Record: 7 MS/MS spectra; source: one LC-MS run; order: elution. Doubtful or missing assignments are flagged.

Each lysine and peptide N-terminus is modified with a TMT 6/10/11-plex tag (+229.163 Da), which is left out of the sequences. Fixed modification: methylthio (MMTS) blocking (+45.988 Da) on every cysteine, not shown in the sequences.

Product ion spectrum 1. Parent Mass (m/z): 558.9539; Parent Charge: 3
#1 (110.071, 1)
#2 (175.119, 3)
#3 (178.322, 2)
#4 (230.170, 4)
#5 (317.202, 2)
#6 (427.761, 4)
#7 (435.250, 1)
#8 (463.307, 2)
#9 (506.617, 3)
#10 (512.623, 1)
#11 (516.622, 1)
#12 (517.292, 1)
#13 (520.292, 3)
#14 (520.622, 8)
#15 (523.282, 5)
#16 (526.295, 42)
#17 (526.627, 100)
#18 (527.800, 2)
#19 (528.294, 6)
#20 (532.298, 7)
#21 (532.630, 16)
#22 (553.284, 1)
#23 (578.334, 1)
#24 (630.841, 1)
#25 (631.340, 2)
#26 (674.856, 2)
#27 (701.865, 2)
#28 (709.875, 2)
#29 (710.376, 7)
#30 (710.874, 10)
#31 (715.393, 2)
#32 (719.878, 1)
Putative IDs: {"SHS[+79.9663]AEGGKHAR": "90%"}
Assigned peaks:
ion	m/z
y1	175.119
y6++	427.761
y8++	527.800
b1	317.202
y10-H3PO4++	630.841
b3-H3PO4	523.282
prec-H3PO4+++	526.295
prec-NH3+++	553.284
imm. H	110.071
tag ion	230.170
y10-H3PO4++ 13C	631.340

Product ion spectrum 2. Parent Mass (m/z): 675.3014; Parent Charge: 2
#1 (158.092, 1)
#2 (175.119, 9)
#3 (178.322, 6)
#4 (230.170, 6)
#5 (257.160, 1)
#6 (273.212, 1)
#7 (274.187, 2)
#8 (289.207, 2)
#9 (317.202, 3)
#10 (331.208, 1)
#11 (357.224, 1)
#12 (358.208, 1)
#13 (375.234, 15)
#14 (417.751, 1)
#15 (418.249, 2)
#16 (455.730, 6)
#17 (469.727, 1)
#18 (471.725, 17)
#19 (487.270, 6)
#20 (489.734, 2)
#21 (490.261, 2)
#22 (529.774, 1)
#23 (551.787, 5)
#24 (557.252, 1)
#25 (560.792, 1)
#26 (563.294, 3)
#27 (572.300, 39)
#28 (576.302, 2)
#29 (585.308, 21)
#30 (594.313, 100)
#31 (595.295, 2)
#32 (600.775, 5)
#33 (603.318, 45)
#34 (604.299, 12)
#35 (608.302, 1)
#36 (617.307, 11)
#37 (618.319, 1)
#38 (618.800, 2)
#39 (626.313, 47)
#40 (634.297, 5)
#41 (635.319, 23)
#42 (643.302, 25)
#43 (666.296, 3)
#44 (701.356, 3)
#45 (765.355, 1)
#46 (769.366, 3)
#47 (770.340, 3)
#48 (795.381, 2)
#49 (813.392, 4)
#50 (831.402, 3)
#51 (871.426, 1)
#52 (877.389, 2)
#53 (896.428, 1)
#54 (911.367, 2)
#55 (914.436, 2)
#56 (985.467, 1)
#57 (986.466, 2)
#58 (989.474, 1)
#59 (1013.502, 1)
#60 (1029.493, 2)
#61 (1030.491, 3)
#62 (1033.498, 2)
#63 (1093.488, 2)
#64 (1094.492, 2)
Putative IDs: {"STS[+79.9663]M[+15.9949]QDTVR": "98%"}
Assigned peaks:
ion	m/z
y1	175.119
y2	274.187
y3	375.234
y4	490.261
y5	618.319
y6	765.355
b1	317.202
b2	418.249
y1-NH3	158.092
y2-NH3	257.160
y3-H2O	357.224
y3-NH3	358.208
y6-CH4SO	701.356
b3-H3PO4	487.270
b6-H3PO4	877.389
b6-CH4SO	911.367
a1	289.207
a3	557.252
prec-H3PO4++	626.313
prec-CH4SO++	643.302
prec-H2O++	666.296
tag ion	230.170

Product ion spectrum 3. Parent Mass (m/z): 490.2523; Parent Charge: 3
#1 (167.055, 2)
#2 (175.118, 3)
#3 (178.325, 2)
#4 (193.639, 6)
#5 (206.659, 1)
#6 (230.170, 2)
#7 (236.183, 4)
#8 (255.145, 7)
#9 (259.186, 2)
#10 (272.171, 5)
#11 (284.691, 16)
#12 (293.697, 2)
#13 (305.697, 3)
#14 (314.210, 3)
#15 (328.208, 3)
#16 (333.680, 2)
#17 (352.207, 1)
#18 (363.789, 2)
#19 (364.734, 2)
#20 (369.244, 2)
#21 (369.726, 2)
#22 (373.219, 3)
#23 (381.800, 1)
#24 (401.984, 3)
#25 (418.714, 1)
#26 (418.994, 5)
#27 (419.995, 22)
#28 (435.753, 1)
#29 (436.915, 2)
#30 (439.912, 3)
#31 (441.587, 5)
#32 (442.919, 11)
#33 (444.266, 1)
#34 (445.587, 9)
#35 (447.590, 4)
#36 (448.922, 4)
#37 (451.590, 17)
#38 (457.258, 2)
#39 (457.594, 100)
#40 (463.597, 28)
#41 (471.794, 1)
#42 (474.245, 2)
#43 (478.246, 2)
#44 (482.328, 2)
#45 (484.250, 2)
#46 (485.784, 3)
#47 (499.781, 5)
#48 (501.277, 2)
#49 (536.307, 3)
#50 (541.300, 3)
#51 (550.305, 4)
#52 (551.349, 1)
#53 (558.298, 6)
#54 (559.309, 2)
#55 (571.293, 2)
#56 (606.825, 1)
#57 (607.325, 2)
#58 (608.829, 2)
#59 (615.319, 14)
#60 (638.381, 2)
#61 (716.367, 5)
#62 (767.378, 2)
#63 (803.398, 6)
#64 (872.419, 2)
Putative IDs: {"RLS[+79.9663]STGGQTPR": "98%"}
Assigned peaks:
ion	m/z
y1	175.118
y2	272.171
y3	373.219
y4	501.277
y5	558.298
y6	615.319
y7	716.367
y8	803.398
b1++	193.639
b3++	333.680
y2-NH3	255.145
y9-H3PO4	872.419
b2-NH3	482.328
b3-H3PO4++	284.691
b4-H3PO4++	328.208
b5-H2O++	418.714
b7-H3PO4++	435.753
b8-H3PO4++	499.781
b9-H3PO4++	550.305
prec-H3PO4+++	457.594
prec-H2O+++	484.250
tag ion	230.170

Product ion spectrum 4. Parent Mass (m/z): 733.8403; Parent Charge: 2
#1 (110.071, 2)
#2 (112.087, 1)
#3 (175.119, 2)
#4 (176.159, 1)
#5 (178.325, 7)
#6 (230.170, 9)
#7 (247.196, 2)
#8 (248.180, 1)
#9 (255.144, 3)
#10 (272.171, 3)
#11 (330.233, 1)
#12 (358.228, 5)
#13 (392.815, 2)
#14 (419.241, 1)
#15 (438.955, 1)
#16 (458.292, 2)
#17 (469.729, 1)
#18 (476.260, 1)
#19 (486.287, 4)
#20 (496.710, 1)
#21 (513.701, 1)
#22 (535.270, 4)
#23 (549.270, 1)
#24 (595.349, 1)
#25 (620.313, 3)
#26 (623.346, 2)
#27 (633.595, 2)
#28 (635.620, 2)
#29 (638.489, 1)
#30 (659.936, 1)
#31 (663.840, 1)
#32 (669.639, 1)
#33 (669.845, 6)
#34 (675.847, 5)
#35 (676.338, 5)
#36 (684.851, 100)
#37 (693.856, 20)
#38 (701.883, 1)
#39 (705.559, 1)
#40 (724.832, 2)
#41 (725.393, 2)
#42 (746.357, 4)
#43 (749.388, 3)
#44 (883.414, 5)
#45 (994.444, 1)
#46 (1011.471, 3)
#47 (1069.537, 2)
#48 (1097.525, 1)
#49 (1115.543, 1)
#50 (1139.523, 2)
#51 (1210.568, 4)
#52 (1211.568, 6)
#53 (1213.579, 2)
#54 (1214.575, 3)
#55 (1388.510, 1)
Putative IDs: {"QQHGS[+79.9663]GSGFPR": "98%"}
Assigned peaks:
ion	m/z
y1	175.119
y2	272.171
y3	419.241
y4	476.260
y6	620.313
b1	358.228
b2	486.287
b3	623.346
y2-NH3	255.144
y8-H3PO4	746.357
y9-H3PO4	883.414
y10-H3PO4	1011.471
b5-H3PO4	749.388
b9-H3PO4	1097.525
b9-H3PO4++	549.270
a1	330.233
a2	458.292
a3	595.349
prec-H3PO4++	684.851
prec-H2O++	724.832
imm. H	110.071
imm. R-NH3	112.087
tag ion	230.170

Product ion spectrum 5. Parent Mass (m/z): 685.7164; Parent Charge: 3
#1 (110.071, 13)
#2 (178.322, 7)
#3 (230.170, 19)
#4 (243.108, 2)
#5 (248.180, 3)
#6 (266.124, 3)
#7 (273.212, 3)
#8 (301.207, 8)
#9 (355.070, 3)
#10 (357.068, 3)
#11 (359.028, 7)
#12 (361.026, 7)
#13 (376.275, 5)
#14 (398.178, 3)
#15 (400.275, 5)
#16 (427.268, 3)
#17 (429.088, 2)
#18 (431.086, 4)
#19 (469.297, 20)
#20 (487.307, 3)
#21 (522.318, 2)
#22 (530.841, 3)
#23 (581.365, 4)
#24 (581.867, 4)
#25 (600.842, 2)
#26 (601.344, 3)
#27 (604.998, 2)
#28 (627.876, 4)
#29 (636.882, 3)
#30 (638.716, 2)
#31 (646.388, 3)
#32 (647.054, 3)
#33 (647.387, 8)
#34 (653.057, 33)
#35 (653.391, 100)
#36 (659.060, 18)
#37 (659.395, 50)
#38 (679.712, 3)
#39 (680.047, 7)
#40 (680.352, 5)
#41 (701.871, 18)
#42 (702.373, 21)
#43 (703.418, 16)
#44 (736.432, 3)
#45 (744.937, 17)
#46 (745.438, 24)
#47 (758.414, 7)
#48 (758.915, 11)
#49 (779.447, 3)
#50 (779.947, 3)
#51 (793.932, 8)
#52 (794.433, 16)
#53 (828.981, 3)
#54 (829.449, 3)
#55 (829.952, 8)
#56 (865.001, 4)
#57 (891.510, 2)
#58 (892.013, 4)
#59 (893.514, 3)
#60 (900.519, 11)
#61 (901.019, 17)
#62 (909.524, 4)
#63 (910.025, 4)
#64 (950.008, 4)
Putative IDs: {"AVS[+79.9663]PTETKPTEK": "99%"}
Assigned peaks:
ion	m/z
y1	376.275
y4	703.418
y5++	530.841
y6++	581.365
y9++	744.937
b1	301.207
b2	400.275
y2-H2O	487.307
y7-H2O++	636.882
y10-H3PO4++	779.447
y11-H3PO4++	828.981
b3-H3PO4	469.297
b8-H3PO4++	627.876
a1	273.212
prec-H3PO4+++	653.057
prec-H2O+++	679.712
prec-NH3+++	680.047
tag ion	230.170
y6++ 13C	581.867
y9++ 13C	745.438
y10-H3PO4++ 13C	779.947

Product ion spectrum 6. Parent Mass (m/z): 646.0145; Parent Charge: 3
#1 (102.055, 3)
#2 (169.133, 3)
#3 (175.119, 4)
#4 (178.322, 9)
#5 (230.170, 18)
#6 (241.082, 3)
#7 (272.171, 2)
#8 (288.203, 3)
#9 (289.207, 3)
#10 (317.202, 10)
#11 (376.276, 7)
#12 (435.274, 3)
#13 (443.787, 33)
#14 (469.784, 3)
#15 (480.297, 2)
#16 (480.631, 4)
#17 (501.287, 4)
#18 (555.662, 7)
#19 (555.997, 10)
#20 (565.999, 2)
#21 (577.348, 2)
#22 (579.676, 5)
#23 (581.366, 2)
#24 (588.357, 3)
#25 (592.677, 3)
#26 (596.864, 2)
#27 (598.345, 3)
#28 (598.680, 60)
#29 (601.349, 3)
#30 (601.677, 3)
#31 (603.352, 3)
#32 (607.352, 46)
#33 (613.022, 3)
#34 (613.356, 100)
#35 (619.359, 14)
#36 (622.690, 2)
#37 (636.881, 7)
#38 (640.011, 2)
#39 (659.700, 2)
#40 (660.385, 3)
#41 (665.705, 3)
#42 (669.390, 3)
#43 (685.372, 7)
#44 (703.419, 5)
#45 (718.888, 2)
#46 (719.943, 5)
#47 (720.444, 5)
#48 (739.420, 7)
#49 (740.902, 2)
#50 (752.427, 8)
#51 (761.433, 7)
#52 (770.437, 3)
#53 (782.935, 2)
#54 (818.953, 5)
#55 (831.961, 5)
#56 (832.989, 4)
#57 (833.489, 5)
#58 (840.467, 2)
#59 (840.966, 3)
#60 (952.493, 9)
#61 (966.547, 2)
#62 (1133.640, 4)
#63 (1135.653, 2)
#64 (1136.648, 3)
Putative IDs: {"SPSPSPTS[+79.9663]PGSLRK": "70%", "SPSPSPT[+79.9663]SPGSLRK": "15%"}
The peaks do not settle the modification site.
Assigned peaks under the best match:
ion	m/z
y1	376.276
y6++	443.787
b1	317.202
b3	501.287
b4	598.345
b5	685.372
y6-NH3++	435.274
y9-H3PO4++	577.348
y11-H3PO4++	669.390
y13-H3PO4++	761.433
b8-H3PO4	952.493
a1	289.207
prec-H3PO4+++	613.356
prec-H2O+++	640.011
tag ion	230.170

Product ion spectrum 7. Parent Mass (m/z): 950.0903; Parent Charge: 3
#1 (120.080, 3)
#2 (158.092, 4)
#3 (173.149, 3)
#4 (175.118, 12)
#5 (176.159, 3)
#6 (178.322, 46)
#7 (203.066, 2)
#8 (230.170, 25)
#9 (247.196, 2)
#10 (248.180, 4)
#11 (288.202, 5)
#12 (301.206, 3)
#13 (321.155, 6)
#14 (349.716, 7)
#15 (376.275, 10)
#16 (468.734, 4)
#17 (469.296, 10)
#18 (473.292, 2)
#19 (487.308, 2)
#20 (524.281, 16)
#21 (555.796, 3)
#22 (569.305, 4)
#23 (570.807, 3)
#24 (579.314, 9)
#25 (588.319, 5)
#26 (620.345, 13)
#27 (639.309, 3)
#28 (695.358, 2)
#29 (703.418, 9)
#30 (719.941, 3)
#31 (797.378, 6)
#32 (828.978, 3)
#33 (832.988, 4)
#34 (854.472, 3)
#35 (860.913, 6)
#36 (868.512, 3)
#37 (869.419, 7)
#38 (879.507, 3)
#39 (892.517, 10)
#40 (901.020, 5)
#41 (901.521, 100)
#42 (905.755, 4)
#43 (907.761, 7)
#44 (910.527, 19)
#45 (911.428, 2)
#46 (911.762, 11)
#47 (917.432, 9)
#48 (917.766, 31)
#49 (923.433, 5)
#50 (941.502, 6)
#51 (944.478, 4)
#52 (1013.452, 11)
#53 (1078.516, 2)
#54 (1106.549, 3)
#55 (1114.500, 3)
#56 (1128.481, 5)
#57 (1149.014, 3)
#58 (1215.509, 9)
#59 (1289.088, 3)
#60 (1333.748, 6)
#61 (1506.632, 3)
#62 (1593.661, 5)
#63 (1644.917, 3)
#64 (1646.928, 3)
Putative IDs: {"RRSS[+79.9663]ASVSDSSGFSDSESADSVYR": "45%", "RRS[+79.9663]SASVSDSSGFSDSESADSVYR": "25%", "RRSSASVS[+79.9663]DSSGFSDSESADSVYR": "10%", "RRSSAS[+79.9663]VSDSSGFSDSESADSVYR": "5%"}
The peaks do not settle the modification site.
Assigned peaks under the best match:
ion	m/z
y1	175.118
y4	524.281
y5	639.309
y7	797.378
y9	1013.452
y10	1128.481
y11	1215.509
y14	1506.632
y15	1593.661
y1-NH3	158.092
y2-NH3	321.155
b4-H3PO4++	349.716
b6-H2O++	468.734
b9-H3PO4++	579.314
b15-H3PO4++	869.419
prec-H3PO4+++	917.432
imm. F	120.080
tag ion	230.170

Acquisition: Organism(s): Mus musculus. Tissue proteins extracted, trypsin digested, TMT 10-plex labeled and pooled; acetyl-lysine immunoaffinity enrichment, then TiO2 phosphopeptide enrichment of flow-through; 2D nanoLC-MS/MS on Dionex UltiMate 3000 with Orbitrap Fusion Lumos, MS2 quantification. Conditions of this sample: strain: C57BL/6J; material: quadriceps muscle; extract: TiO2 phosphopeptide enrichment (acetyl-lysine flow-through); sex: female; mixed groups: young, aged, aged + Corylin, pooled reference. The sample was digested using trypsin. MS used: Orbitrap Fusion Lumos.